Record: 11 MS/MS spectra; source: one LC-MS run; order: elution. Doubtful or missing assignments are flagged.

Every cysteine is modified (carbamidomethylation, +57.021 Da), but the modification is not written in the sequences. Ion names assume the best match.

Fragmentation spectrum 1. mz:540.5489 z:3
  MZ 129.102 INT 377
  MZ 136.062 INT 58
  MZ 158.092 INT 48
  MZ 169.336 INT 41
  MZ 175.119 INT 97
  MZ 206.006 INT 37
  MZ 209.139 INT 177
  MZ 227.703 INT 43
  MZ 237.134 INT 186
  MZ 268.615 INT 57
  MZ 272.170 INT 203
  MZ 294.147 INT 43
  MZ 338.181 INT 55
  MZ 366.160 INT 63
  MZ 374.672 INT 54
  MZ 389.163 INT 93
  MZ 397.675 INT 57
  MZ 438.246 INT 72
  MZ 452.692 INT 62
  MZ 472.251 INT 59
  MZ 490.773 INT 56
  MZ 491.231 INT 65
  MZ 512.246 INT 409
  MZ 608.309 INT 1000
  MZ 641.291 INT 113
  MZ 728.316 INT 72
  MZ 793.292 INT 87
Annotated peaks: y1-NH3 = 158.092, y1 = 175.119, a2 = 209.139, b2 = 237.134, b3 = 338.181, b8-H3PO4(2+) = 397.675, y4 = 512.246, y5 = 641.291, y6 = 728.316
Best candidate: HVTSNAS[Phospho]DSESSYR
Match probability: 50%
Other possibilities: HVTS[Phospho]NASDSESSYR (prob. 20%); HVT[Phospho]SNASDSESSYR (prob. 15%)
The fragments leave the site open.
Precursor neutral mass: 1618.625 Da

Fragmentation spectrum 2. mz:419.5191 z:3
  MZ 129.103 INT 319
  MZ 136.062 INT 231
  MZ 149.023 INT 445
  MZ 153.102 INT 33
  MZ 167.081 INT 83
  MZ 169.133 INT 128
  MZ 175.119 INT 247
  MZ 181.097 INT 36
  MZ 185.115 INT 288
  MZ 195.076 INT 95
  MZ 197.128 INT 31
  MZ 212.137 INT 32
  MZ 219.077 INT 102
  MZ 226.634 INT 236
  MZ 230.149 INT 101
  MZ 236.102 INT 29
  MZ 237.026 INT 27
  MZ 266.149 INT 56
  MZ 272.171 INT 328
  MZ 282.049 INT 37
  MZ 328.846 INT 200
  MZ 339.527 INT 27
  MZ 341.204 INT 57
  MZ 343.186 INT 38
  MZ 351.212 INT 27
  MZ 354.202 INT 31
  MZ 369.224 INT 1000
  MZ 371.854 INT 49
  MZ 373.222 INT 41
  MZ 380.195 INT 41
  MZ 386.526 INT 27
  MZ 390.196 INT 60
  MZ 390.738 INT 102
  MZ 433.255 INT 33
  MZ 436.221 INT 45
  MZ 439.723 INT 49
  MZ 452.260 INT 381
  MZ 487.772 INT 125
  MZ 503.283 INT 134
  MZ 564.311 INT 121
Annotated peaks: int(PV-CO) = 169.133, y1 = 175.119, y3(2+) = 185.115, int(PV) = 197.128, int(TK-H2O) = 212.137, y4-H3PO4(2+) = 226.634, int(TK) = 230.149, y2 = 272.171, b2 = 282.049, y6-H3PO4(2+) = 341.204, y3-H2O = 351.212, y3 = 369.224, b4-H3PO4 = 380.195, y6(2+) = 390.196, y7-H3PO4(2+) = 390.738, y7(2+) = 439.723, y4-H3PO4 = 452.260
Best candidate: NS[Phospho]PVTKT[Phospho]PPR
Match probability: 98%
Mods: phosphorylation on S2 and phosphorylation on T7
Chemical formula: C47H83N15O21P2
Precursor neutral mass: 1255.535 Da

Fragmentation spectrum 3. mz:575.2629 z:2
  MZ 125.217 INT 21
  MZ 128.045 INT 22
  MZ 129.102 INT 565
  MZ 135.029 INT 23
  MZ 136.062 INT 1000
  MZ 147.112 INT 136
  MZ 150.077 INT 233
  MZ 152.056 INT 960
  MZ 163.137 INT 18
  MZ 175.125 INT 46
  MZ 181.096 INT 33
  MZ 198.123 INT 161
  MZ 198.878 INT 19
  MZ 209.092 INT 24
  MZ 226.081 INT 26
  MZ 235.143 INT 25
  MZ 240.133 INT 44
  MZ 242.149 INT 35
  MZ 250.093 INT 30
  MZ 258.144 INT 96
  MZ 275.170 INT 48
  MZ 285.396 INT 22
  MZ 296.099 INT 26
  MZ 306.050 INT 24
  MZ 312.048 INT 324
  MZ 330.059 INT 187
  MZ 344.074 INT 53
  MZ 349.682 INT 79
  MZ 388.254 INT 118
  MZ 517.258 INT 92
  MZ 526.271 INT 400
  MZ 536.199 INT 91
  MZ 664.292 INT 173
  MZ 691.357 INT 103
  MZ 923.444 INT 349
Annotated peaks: y1-H2O = 129.102, y1 = 147.112, b2-H3PO4 = 198.123, y2-NH3 = 258.144, y2 = 275.170, b2 = 296.099, y3 = 388.254, precursor-H3PO4(2+) = 526.271, b6-H3PO4 = 664.292, y6 = 691.357, y8-H3PO4 = 923.444
Best candidate: KS[Phospho]YTSDLQK
Match probability: 99%
Mods: phosphorylation on S2
Chemical formula: C46H77N12O20P
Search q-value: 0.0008
Precursor neutral mass: 1148.511 Da

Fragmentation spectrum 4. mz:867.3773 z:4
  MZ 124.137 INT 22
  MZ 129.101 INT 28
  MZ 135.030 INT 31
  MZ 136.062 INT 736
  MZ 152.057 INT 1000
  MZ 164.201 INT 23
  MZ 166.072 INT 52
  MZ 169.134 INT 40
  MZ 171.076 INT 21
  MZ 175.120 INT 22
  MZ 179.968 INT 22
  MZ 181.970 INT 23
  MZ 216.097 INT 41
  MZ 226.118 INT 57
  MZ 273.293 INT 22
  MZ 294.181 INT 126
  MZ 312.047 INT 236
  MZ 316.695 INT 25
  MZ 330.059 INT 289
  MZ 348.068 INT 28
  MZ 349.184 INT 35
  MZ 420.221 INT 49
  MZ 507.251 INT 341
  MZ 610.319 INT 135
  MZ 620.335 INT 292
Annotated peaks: b2-H2O = 171.076, y1 = 175.120, int(PPV) = 294.181, y3 = 349.184, y4 = 420.221, y5 = 507.251, b6 = 610.319, y6 = 620.335
Best candidate: TSQPPVPQGEAEEDSQGKEGPSGSGDS[Phospho]QLSASSR
Match probability: 15%
Other possibilities: TSQPPVPQGEAEEDSQGKEGPSGS[Phospho]GDSQLSASSR (prob. 15%); TSQPPVPQGEAEEDS[Phospho]QGKEGPSGSGDSQLSASSR (prob. 15%); TSQPPVPQGEAEEDSQGKEGPS[Phospho]GSGDSQLSASSR (prob. 10%)
The fragments leave the site open.
Precursor neutral mass: 3465.480 Da

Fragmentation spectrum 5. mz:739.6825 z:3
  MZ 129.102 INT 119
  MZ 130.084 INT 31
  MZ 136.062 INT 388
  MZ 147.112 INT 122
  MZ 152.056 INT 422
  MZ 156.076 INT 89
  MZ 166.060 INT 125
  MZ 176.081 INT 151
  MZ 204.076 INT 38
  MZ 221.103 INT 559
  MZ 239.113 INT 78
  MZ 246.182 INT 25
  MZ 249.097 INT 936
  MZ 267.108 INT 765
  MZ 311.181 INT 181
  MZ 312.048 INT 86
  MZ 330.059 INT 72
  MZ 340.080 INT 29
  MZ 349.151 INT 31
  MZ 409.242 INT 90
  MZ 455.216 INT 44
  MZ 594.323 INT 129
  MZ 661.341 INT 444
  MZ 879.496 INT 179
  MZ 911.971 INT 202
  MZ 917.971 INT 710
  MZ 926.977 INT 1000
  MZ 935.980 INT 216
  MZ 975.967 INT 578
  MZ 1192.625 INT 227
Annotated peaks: y1-H2O = 129.102, y1-NH3 = 130.084, y1 = 147.112, a2 = 239.113, y2 = 246.182, b2-H2O = 249.097, b2 = 267.108, int(PGR) = 311.181, int(GQY) = 349.151, y3 = 409.242, y5 = 594.323, y8 = 879.496, y18-H3PO4(2+) = 926.977, y18(2+) = 975.967, y11 = 1192.625
Best candidate: EHPGRPPSS[Phospho]PTDATIGQYVK
Match probability: 70%
Other possibilities: EHPGRPPS[Phospho]SPTDATIGQYVK (prob. 15%)
The fragments leave the site open.
Precursor neutral mass: 2216.026 Da

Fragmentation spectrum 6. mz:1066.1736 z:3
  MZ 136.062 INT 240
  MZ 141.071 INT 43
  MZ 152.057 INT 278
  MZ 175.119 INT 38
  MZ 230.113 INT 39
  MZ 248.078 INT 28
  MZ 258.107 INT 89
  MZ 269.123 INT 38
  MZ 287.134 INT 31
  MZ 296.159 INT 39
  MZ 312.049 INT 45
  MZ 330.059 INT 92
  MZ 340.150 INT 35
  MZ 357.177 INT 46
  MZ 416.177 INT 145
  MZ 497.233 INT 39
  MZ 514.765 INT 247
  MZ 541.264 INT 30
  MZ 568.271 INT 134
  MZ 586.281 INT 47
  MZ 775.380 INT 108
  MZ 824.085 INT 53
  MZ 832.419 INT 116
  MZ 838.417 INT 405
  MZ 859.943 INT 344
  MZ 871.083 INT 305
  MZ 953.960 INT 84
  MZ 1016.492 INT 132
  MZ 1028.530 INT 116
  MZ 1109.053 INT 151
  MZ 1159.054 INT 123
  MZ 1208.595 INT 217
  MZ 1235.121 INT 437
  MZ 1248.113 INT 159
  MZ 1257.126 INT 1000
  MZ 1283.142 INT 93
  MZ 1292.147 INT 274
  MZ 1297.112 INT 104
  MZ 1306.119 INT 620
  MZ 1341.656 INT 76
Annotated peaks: y1 = 175.119, int(TQ) = 230.113, int(QE) = 258.107, b3-H2O = 269.123, b3 = 287.134, int(PPT) = 296.159, int(QEV) = 357.177, b4 = 416.177, b5-H2O = 497.233, y9(2+) = 514.765, b6-H2O = 568.271, b6 = 586.281, y7 = 775.380, y18-H3PO4(2+) = 953.960, y9 = 1028.530, y23-H3PO4(2+) = 1208.595, y24-H3PO4(2+) = 1257.126, y24-H2O(2+) = 1297.112, y24(2+) = 1306.119, y25(2+) = 1341.656
Best candidate: GTQEVAPPTPLTPTSHTANTS[Phospho]PRPVSGMER
Match probability: 70%
Other possibilities: GTQEVAPPTPLTPTS[Phospho]HTANTSPRPVSGMER (prob. 5%)
The fragments leave the site open.
Precursor neutral mass: 3195.499 Da

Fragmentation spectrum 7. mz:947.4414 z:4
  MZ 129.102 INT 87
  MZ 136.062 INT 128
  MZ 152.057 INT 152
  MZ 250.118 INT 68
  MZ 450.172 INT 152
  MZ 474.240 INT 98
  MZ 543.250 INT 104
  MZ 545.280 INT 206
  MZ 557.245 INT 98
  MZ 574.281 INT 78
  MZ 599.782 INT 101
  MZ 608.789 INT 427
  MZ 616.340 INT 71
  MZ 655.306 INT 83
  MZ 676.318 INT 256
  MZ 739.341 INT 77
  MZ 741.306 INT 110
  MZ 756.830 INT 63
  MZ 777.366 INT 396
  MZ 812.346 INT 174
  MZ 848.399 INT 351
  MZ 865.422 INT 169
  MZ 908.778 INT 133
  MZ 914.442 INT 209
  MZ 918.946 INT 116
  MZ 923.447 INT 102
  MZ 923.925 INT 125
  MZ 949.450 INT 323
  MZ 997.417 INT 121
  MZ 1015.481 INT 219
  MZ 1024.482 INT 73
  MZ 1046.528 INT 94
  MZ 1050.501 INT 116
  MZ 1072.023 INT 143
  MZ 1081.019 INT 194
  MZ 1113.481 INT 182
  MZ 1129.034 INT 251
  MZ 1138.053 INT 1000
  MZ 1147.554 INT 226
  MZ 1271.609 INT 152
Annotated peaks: b4 = 450.172, y4 = 474.240, y5 = 545.280, b11(2+) = 557.245, y11(2+) = 574.281, y12-H3PO4(2+) = 608.789, b13(2+) = 655.306, y6 = 676.318, b15-H2O(2+) = 739.341, b7 = 741.306, y14(2+) = 756.830, y7 = 777.366, b8 = 812.346, y8 = 848.399, b18-H2O(2+) = 914.442, b18(2+) = 923.447, y9 = 949.450, b20-H2O(2+) = 1015.481, b20(2+) = 1024.482, y10 = 1050.501, b21-H2O(2+) = 1072.023, b21(2+) = 1081.019, b11 = 1113.481, b22-H2O(2+) = 1129.034, b22(2+) = 1138.053, y11 = 1147.554, b25-H3PO4(2+) = 1271.609
Best candidate: [Gln->pyro-Glu]-QHSNPGHAGPFPVVSVHNTTINPTS[Phospho]PTTATMANANR
Match probability: 90%
Mods: cyclisation to pyroglutamate on the N-terminus and phosphorylation on S25
Chemical formula: C158H245N50O55PS
Precursor neutral mass: 3785.736 Da

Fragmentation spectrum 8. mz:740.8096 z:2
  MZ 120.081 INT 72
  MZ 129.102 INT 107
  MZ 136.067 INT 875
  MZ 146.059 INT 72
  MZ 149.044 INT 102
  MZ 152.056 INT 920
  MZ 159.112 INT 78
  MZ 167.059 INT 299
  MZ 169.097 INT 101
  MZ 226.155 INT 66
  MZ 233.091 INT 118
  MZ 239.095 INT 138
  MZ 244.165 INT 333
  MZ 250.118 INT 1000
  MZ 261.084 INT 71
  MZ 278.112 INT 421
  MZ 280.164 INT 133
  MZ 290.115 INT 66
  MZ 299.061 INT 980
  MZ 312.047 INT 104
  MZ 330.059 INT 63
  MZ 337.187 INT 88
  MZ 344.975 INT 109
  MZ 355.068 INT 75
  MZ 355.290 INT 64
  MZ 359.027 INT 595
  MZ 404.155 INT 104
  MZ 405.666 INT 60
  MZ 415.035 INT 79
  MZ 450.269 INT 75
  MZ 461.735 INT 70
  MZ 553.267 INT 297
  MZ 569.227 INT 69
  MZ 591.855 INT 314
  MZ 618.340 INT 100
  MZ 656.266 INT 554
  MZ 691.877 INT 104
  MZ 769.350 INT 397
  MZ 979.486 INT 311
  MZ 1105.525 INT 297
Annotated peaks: y1-H2O = 129.102, y2-H2O = 226.155, y2 = 244.165, a2 = 250.118, b2-NH3 = 261.084, b2 = 278.112, b4-H3PO4 = 404.155, y11-H3PO4(2+) = 553.267, y5 = 569.227, y6 = 656.266, y7 = 769.350, y9 = 979.486, y11-H3PO4 = 1105.525
Best candidate: NYGS[Phospho]PLISGST[Phospho]PK
Match probability: 75%
Other possibilities: NYGS[Phospho]PLISGS[Phospho]TPK (prob. 20%)
The fragments leave the site open.
Precursor neutral mass: 1479.605 Da

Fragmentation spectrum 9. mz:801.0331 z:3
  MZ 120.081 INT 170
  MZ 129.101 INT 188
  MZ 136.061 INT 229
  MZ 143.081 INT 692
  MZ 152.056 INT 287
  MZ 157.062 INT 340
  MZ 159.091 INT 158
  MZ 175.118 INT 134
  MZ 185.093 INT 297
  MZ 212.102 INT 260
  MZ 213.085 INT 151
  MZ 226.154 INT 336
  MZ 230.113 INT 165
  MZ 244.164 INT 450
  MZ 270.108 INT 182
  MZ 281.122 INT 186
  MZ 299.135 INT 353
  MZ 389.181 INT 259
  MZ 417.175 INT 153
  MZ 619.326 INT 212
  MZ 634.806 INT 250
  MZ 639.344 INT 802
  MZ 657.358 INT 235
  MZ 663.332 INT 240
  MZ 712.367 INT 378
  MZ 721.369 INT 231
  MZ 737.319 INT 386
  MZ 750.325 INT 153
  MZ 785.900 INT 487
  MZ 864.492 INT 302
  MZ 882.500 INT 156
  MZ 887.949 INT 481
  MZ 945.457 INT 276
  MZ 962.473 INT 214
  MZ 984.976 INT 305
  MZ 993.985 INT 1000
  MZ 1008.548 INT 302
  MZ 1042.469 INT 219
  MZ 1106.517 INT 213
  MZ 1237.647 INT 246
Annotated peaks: Imm-F = 120.081, y1-H2O = 129.101, b2 = 143.081, Imm-W = 159.091, int(SP) = 185.093, b3-H2O = 212.102, int(PD) = 213.085, y2-H2O = 226.154, b3 = 230.113, y2 = 244.164, int(PDG) = 270.108, b4-H2O = 299.135, int(PDGF) = 417.175, y13-H3PO4(2+) = 619.326, y7-H3PO4 = 639.344, y14-H3PO4(2+) = 712.367, y7 = 737.319, int(PDGFFW) = 750.325, y15-H3PO4(2+) = 785.900, y9-H3PO4 = 864.492, y17-H3PO4(2+) = 887.949, y9 = 962.473, y19-H3PO4(2+) = 993.985, y11-H3PO4 = 1008.548, y11 = 1106.517, y13-H3PO4 = 1237.647
Best candidate: AASSPDGFFWTQGSPKPGTAS[Phospho]PK
Match probability: 85%
Other possibilities: AASSPDGFFWTQGSPKPGT[Phospho]ASPK (prob. 15%)
The fragments leave the site open.
Mods: phosphorylation on S21
Chemical formula: C105H154N27O36P
Precursor neutral mass: 2400.077 Da

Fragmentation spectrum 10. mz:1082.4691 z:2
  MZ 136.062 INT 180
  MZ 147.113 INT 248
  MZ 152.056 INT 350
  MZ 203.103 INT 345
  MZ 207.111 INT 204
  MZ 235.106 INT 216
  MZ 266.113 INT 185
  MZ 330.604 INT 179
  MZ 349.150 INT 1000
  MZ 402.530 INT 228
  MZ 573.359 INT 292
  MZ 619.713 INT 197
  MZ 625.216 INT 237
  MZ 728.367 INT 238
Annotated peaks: y1 = 147.113, a2 = 207.111, b2 = 235.106, b3 = 349.150, y5 = 573.359, y14-H3PO4(2+) = 728.367
Best candidate: SFNMMS[Phospho]PTGDNSELLAEIK
Match probability: 70%
Other possibilities: SFNMMSPTGDNS[Phospho]ELLAEIK (prob. 15%)
The fragments leave the site open.
Precursor neutral mass: 2162.924 Da

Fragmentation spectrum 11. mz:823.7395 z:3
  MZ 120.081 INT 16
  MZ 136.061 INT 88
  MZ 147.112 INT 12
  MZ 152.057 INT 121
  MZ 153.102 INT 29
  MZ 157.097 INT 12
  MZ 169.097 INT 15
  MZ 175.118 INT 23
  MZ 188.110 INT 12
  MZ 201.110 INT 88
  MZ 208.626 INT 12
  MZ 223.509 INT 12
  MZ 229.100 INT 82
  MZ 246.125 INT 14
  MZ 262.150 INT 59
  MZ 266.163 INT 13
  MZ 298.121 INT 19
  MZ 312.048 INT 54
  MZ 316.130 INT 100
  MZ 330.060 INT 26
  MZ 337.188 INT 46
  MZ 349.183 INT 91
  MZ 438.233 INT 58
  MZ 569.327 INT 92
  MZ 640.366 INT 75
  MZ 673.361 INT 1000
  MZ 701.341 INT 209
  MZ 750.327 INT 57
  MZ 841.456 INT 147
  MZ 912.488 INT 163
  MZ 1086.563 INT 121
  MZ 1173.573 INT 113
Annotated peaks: int(AP) = 169.097, y1 = 175.118, int(PM) = 229.100, y2 = 262.150, int(PMS-H2O) = 298.121, int(PMS) = 316.130, y6(2+) = 337.188, y3 = 349.183, b6-H2O = 569.327, y6 = 673.361, y14-H3PO4(2+) = 701.341, y14(2+) = 750.327, y8-H3PO4 = 841.456, y9-H3PO4 = 912.488, y11-H3PO4 = 1086.563, y12-H3PO4 = 1173.573
Best candidate: LSVSSLLAAGAPMSSSAS[Phospho]VPNLSSR
Match probability: 90%
Mods: phosphorylation on S18
Chemical formula: C100H174N29O39PS
Precursor neutral mass: 2468.197 Da

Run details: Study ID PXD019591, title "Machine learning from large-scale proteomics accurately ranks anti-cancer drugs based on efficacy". Sample origin: Homo sapiens. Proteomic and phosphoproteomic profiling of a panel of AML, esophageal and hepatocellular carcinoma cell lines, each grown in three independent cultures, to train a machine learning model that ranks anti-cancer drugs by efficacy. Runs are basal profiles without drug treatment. Protease used: trypsin. Run on Q Exactive Plus.